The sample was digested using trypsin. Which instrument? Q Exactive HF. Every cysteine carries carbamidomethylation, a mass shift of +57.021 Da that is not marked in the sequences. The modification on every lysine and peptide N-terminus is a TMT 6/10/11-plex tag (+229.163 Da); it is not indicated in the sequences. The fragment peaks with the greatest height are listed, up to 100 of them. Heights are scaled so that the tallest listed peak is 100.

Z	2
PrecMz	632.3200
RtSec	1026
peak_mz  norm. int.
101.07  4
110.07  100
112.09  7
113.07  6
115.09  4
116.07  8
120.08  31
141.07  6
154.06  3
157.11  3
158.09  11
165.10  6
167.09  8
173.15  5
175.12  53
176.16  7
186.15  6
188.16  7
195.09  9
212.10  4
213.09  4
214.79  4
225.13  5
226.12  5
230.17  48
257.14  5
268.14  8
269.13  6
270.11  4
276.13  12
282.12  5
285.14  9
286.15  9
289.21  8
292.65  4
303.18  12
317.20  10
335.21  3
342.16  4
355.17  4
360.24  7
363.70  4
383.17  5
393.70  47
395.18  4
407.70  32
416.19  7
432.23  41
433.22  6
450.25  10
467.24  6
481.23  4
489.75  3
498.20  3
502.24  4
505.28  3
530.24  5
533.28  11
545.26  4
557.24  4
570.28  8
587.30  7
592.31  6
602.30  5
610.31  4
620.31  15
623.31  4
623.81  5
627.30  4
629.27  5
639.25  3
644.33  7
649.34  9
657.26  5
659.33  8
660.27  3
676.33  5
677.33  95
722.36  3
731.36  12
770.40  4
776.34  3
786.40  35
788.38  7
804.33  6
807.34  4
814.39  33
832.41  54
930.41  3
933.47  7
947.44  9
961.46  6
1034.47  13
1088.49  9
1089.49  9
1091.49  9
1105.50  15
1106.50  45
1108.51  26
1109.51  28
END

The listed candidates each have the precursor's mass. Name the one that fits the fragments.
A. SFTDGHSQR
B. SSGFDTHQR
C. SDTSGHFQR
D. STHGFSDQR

SDTSGHFQR, listed as C. Matched b and y ions: 8 for A, 7 for B, 18 for C and 8 for D.

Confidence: 0.99
Labelled peaks:
101.07 imm. Q
110.07 imm. H
112.09 imm. R-NH3
120.08 imm. F
157.11 y1-H2O
158.09 y1-NH3
167.09 internal GH-CO
175.12 y1
195.09 internal GH
230.17 whole tag
257.14 internal HF-CO
276.13 internal FQ
282.12 internal SGH
285.14 internal HF
286.15 y2-NH3
289.21 a1
303.18 y2
317.20 b1
342.16 internal GHF
383.17 internal TSGH
407.70 b6²⁺
432.23 b2
433.22 y3-NH3
450.25 y3
481.23 b7²⁺
505.28 a3
533.28 b3
545.26 b8²⁺
570.28 y4-NH3
587.30 y4
592.31 a4
602.30 b4-H2O
620.31 b4
623.31 p-H2O²⁺
623.81 p-NH3²⁺
627.30 y5-NH3
644.33 y5
649.34 a5
659.33 b5-H2O
677.33 b5
731.36 y6
786.40 a6
814.39 b6
832.41 y7
930.41 y8-NH3
933.47 a7
947.44 y8
961.46 b7